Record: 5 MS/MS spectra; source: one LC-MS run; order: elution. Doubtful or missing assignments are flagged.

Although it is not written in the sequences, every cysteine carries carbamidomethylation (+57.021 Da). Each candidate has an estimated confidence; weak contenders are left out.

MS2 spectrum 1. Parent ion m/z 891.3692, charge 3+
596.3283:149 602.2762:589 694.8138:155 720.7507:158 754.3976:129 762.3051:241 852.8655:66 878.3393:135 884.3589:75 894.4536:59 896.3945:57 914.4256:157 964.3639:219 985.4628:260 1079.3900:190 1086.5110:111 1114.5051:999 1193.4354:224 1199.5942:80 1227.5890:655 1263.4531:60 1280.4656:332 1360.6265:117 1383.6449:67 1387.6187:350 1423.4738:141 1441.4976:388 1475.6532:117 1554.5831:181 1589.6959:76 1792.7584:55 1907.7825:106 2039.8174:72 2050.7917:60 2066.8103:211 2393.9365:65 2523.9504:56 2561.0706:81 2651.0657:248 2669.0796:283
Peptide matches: {"RWGM(ox)GICIELCSNDSDCPNDEK": "fairly confident, 90%"}
Mass error: +3.2 ppm | Share of listed intensity explained: 28%
Marked peaks: y5 602.2762; y6 762.3051; y8 964.3639; y9 1079.3900; y10 1193.4354; y11 1280.4656; y12^2+ 720.7507; y12-17 1423.4738; y17-18 2050.7917

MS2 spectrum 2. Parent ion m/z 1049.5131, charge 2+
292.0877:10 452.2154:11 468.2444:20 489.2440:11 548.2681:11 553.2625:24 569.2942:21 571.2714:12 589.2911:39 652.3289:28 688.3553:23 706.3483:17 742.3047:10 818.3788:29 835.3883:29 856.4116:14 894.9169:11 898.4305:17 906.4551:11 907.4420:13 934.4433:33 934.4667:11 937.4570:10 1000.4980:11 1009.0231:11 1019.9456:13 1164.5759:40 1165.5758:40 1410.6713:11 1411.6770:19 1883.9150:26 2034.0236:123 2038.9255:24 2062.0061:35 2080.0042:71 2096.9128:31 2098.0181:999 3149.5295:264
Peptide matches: {"VDATTTVM(ox)VPLM(ox)THTGTYK": "fairly confident, 90%"}
Mass error: -0.3 ppm | Share of listed intensity explained: 65%
Marked peaks: y4 468.2444; y5 569.2942; y6 706.3483; y10 1164.5759; y12 1410.6713; y15^2+ 856.4116; y17 1883.9150; b6 589.2911; b7 688.3553; b8 835.3883; b9 934.4433; b17^2+ 894.9169; y16-17^2+ 898.4305; b6-18 571.2714; a9 906.4551; precursor 2098.0181; y10 isotope 1165.5758; y12 isotope 1411.6770

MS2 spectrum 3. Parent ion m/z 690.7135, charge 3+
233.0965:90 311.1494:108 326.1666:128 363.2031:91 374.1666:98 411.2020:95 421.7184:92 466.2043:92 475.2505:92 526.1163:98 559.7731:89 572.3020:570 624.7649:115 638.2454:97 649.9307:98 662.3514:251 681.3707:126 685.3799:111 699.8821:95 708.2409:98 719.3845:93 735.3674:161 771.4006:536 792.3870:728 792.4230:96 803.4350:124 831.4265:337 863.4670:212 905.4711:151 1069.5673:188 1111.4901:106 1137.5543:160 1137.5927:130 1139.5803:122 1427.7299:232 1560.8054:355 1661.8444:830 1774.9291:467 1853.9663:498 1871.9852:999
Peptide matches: {"VVPLTTDFKGQLGPAAEQAK": "fairly confident, 90%"}
Mass error: +1.4 ppm | Share of listed intensity explained: 47%
Marked peaks: y4 475.2505; y8 771.4006; y11 1069.5673; y15 1560.8054; y16 1661.8444; y16^2+ 831.4265; y17 1774.9291; y18 1871.9852; y18-18 1853.9663

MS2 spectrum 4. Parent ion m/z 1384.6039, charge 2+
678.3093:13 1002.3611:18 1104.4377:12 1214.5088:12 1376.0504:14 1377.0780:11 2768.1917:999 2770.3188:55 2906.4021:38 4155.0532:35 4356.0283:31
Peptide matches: {"AQYISDGDVCVQAFLVCCTEM(ox)ASK": "tentative, 60%"}
Marked peaks: y8 1002.3611; y10 1214.5088; b6 678.3093; precursor 2768.1917

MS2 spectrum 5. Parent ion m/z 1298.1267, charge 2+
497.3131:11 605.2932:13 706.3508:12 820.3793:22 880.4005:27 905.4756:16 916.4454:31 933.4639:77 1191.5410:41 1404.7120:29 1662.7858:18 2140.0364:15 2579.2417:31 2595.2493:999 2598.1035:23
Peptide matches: {"ATDGIFTNIPFNIPDVSEM(ox)GVWR": "fairly confident, 90%"}
Mass error: -3.3 ppm | Share of listed intensity explained: 93%
Marked peaks: y7 880.4005; y10 1191.5410; y14 1662.7858; b6 605.2932; b8 820.3793; b9 933.4639; b13 1404.7120; b9-17 916.4454; a9 905.4756; precursor 2595.2493

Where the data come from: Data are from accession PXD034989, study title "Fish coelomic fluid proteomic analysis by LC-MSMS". The digest was prepared with trypsin. Run on timsTOF Pro.